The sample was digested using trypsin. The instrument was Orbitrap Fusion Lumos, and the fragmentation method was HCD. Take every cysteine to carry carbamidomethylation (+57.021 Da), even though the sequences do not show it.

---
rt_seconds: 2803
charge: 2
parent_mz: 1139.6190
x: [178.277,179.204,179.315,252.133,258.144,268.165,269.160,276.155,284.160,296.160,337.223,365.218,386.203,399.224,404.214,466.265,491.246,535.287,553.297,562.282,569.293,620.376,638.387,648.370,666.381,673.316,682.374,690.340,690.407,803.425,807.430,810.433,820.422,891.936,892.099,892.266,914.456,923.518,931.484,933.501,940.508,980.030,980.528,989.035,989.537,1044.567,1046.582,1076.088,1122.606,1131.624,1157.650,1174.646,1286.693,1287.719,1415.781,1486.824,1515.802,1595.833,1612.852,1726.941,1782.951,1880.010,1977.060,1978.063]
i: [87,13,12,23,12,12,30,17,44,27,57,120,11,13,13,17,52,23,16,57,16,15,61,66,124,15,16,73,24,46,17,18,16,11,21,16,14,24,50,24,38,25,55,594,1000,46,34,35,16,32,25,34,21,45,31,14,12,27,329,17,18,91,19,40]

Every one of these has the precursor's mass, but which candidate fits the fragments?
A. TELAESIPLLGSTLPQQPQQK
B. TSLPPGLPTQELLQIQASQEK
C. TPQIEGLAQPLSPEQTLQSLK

TSLPPGLPTQELLQIQASQEK, listed as B. A count of matched b and y ions gives 0 for A, 20 for B and 2 for C.

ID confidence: 99%
Identified fragments: 252.133 (internal-PPG) | 258.144 (y2-H2O) | 268.165 (internal-PGL) | 276.155 (y2) | 284.160 (b3-H2O) | 365.218 (internal-LPPG) | 386.203 (y3-H2O) | 399.224 (b4) | 404.214 (y3) | 466.265 (internal-PGLPT) | 491.246 (y4) | 535.287 (b6-H2O) | 553.297 (b6) | 562.282 (y5) | 569.293 (internal-PTQEL) | 638.387 (a7) | 648.370 (b7-H2O) | 666.381 (b7) | 673.316 (y6-NH3) | 682.374 (internal-PTQELL) | 690.340 (y6) | 803.425 (y7) | 914.456 (y8-NH3) | 931.484 (y8) | 940.508 (y17^2) | 980.030 (y18-H2O^2) | 980.528 (y18-NH3^2) | 989.035 (y18^2) | 989.537 (y18^2 M+1) | 1044.567 (y9) | 1157.650 (y10) | 1286.693 (y11) | 1515.802 (y13) | 1595.833 (y14-NH3) | 1612.852 (y14) | 1782.951 (y16) | 1880.010 (y17) | 1977.060 (y18) | 1978.063 (y18 M+1)